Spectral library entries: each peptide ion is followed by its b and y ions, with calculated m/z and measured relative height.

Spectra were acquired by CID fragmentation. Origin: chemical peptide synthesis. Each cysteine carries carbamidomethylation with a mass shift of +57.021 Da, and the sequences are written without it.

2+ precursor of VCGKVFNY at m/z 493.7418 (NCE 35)
```
- 182.081 (200) <y1>
- 260.106 (280) <b2>
- 296.124 (80) <y2>
- 317.128 (20) <b3>
- 346.183 (20) <b6++>
- 403.205 (70) <b7++>
- 443.193 (40) <y3>
- 444.208 (400) <y7++>
- 445.223 (20) <b4>
- 542.261 (20) <y4>
- 544.291 (60) <b5>
- 670.356 (20) <y5>
- 691.360 (150) <b6>
- 727.377 (999) <y6>
- 805.403 (200) <b7>
- 887.408 (160) <y7>
```

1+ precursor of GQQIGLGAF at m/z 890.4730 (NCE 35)
```
- 314.146 (40) <b3>
- 427.230 (120) <b4>
- 464.250 (80) <y5>
- 484.251 (50) <b5>
- 577.334 (200) <y6>
- 597.336 (380) <b6>
- 654.357 (160) <b7>
- 705.393 (140) <y7>
- 725.394 (999) <b8>
```

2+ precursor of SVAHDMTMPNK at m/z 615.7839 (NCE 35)
```
- 187.108 (20) <b2>
- 258.145 (20) <b3>
- 261.156 (40) <y2>
- 358.208 (430) <y3>
- 361.172 (10) <y6++>
- 395.204 (90) <b4>
- 485.710 (20) <b9++>
- 487.215 (659) <y8++>
- 489.249 (120) <y4>
- 510.231 (130) <b5>
- 522.734 (999) <y9++>
- 542.731 (20) <b10++>
- 572.268 (100) <y10++>
- 590.297 (110) <y5>
- 641.271 (70) <b6>
- 721.337 (200) <y6>
- 742.319 (140) <b7>
- 836.364 (529) <y7>
- 873.359 (440) <b8>
- 970.412 (30) <b9>
- 973.423 (160) <y8>
- 1044.460 (200) <y9>
- 1084.455 (70) <b10>
```

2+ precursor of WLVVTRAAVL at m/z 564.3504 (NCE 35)
```
- 231.170 (160) <y2>
- 300.171 (420) <b2>
- 302.207 (50) <y3>
- 373.245 (30) <y4>
- 378.232 (20) <b6++>
- 399.239 (290) <b3>
- 413.750 (50) <b7++>
- 414.769 (50) <y8++>
- 449.269 (410) <b8++>
- 471.311 (30) <y9++>
- 498.307 (999) <b4>
- 529.346 (130) <y5>
- 599.355 (50) <b5>
- 630.393 (250) <y6>
- 729.462 (519) <y7>
- 755.456 (90) <b6>
- 826.493 (50) <b7>
- 828.530 (919) <y8>
- 897.531 (599) <b8>
- 941.614 (40) <y9>
- 996.599 (150) <b9>
```

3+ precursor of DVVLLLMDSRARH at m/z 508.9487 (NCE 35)
```
- 215.103 (150) <b2>
- 314.171 (160) <b3>
- 371.191 (50) <y6++>
- 427.255 (110) <b4>
- 493.253 (280) <y8++>
- 539.316 (20) <y4>
- 540.339 (80) <b5>
- 549.795 (320) <y9++>
- 571.816 (20) <b10++>
- 606.338 (460) <y10++>
- 607.334 (430) <b11++>
- 653.423 (50) <b6>
- 655.872 (999) <y11++>
- 685.385 (20) <b12++>
- 705.406 (10) <y12++>
- 784.464 (20) <b7>
```

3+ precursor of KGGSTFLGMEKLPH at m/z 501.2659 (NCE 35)
```
- 156.077 (135) <y1>
- 243.145 (19) <b3>
- 247.658 (38) <y4++>
- 253.130 (192) <y2>
- 312.179 (19) <y5++>
- 366.214 (58) <y3>
- 374.703 (38) <b8++>
- 377.699 (96) <y6++>
- 406.210 (192) <y7++>
- 431.225 (38) <b5>
- 462.752 (96) <y8++>
- 494.309 (192) <y4>
- 536.286 (19) <y9++>
- 568.792 (38) <b11++>
- 578.293 (192) <b6>
- 586.810 (38) <y10++>
- 623.351 (250) <y5>
- 625.334 (403) <b12++>
- 630.326 (38) <y11++>
- 658.837 (115) <y12++>
- 673.860 (384) <b13++>
- 687.348 (999) <y13++>
- 691.377 (77) <b7>
- 748.399 (96) <b8>
- 754.392 (58) <y6>
- 811.413 (154) <y7>
- 879.439 (38) <b9>
- 924.497 (19) <y8>
- 1008.482 (38) <b10>
```

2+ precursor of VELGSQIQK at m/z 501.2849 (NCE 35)
```
- 147.113 (20) <y1>
- 229.118 (549) <b2>
- 275.171 (30) <y2>
- 342.202 (120) <b3>
- 387.229 (190) <y7++>
- 388.255 (30) <y3>
- 399.224 (30) <b4>
- 451.751 (40) <y8++>
- 486.256 (40) <b5>
- 516.314 (30) <y4>
- 603.346 (80) <y5>
- 614.314 (20) <b6>
- 660.367 (450) <y6>
- 727.398 (40) <b7>
- 773.452 (999) <y7>
- 855.457 (130) <b8>
- 902.494 (30) <y8>
```

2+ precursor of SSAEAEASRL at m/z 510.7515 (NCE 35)
```
- 175.071 (30) <b2>
- 246.108 (20) <b3>
- 288.203 (140) <y2>
- 375.151 (330) <b4>
- 388.201 (10) <y7++>
- 423.719 (120) <y8++>
- 445.204 (999) <b9++>
- 446.188 (500) <b5>
- 575.231 (480) <b6>
- 646.268 (460) <b7>
- 733.300 (70) <b8>
- 775.394 (130) <y7>
- 846.432 (100) <y8>
- 889.401 (220) <b9>
```

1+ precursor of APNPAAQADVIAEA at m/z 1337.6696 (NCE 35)
```
- 451.230 (30) <b5>
- 522.267 (30) <b6>
- 650.326 (130) <b7>
- 721.363 (80) <b8>
- 816.410 (30) <y8>
- 836.390 (200) <b9>
- 887.447 (20) <y9>
- 935.458 (490) <b10>
- 1048.542 (879) <b11>
- 1055.537 (240) <y11>
- 1119.579 (410) <b12>
- 1169.580 (60) <y12>
- 1248.622 (999) <b13>
- 1266.632 (40) <y13>
```

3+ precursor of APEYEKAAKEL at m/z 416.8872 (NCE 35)
```
- 169.097 (64) <b2>
- 266.160 (64) <y5++>
- 330.208 (32) <y6++>
- 359.674 (64) <b6++>
- 389.239 (64) <y3>
- 394.729 (64) <y7++>
- 395.193 (32) <b7++>
- 460.277 (64) <y4>
- 476.261 (129) <y8++>
- 494.759 (32) <b9++>
- 531.314 (226) <y5>
- 540.782 (870) <y9++>
- 559.280 (64) <b10++>
- 589.309 (999) <y10++>
- 590.246 (612) <b5>
```

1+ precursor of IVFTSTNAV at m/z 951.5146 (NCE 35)
```
- 461.276 (40) <b4>
- 491.246 (30) <y5>
- 548.308 (10) <b5>
- 592.294 (100) <y6>
- 649.356 (50) <b6>
- 739.362 (170) <y7>
- 763.398 (250) <b7>
- 834.436 (999) <b8>
- 838.430 (10) <y8>
```

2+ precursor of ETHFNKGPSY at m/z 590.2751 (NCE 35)
```
- 182.081 (20) <y1>
- 269.113 (70) <y2>
- 366.166 (170) <y3>
- 368.156 (460) <b3>
- 407.696 (10) <b7++>
- 423.187 (210) <y4>
- 456.222 (110) <b8++>
- 475.230 (999) <y8++>
- 499.738 (220) <b9++>
- 515.225 (340) <b4>
- 525.754 (509) <y9++>
- 551.282 (230) <y5>
- 629.268 (230) <b5>
- 665.325 (589) <y6>
- 757.363 (280) <b6>
- 812.394 (919) <y7>
- 814.384 (180) <b7>
- 911.437 (20) <b8>
- 949.453 (80) <y8>
- 998.469 (30) <b9>
- 1050.500 (10) <y9>
```